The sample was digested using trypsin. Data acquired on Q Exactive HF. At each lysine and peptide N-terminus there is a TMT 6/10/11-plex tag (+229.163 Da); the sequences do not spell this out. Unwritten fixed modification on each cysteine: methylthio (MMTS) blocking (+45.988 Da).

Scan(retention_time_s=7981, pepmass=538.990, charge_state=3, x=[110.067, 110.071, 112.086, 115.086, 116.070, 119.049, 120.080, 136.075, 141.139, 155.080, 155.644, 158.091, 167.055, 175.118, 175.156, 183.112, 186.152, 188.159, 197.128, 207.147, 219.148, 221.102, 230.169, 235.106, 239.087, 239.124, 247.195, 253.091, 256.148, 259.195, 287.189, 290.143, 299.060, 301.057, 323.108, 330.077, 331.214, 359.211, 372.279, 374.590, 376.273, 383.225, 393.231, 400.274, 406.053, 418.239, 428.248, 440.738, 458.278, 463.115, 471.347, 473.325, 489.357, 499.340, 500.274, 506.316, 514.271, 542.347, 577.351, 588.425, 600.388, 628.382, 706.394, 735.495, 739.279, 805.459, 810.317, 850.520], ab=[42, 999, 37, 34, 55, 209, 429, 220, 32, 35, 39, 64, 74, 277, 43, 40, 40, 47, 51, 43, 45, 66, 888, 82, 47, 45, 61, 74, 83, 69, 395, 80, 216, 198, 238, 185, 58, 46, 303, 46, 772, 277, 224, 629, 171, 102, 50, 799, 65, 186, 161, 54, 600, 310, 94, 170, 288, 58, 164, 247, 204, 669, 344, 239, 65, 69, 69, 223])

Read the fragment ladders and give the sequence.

The neutral mass is 1613.948 Da for the 3+ precursor at m/z 538.990.

y series from the C-terminal end, starting value H2O + H+ (19.018):
y1 376.273: +357.255 = K(+229.16)
y2 489.357: +113.084 = L/I
y3 588.425: +99.068 = V
y4 735.495: +147.070 = F
y5 850.520: +115.025 = D
Taking the last y ion from MH+ leaves 764.44 = an unassigned stretch

b series, read from the N-terminus, beginning at a proton (1.007):
b1 287.189: +286.182 = G with the terminal +229.16
b2 400.274: +113.085 = L/I
b3 499.340: +99.066 = V
b4 628.382: +129.042 = E

Given the precursor mass, the b ion at 628.382 and the y ion at 850.520 break bonds that are 137.06 apart: H

Peptide: GIVEHDFVIK | calculated mass: 1613.955 Da. Caveat: nothing in these steps tells L from I.

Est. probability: 99%
What each peak is:
376.273  y1
489.357  y2
588.425  y3
735.495  y4
850.520  y5
287.189  b1
400.274  b2
499.340  b3
628.382  b4
383.225  b5++
440.738  b6++
514.271  b7++
259.195  a1
372.279  a2
471.347  a3
600.388  a4
253.091  internal HD
110.071  H immonium
120.080  F immonium
230.169  whole tag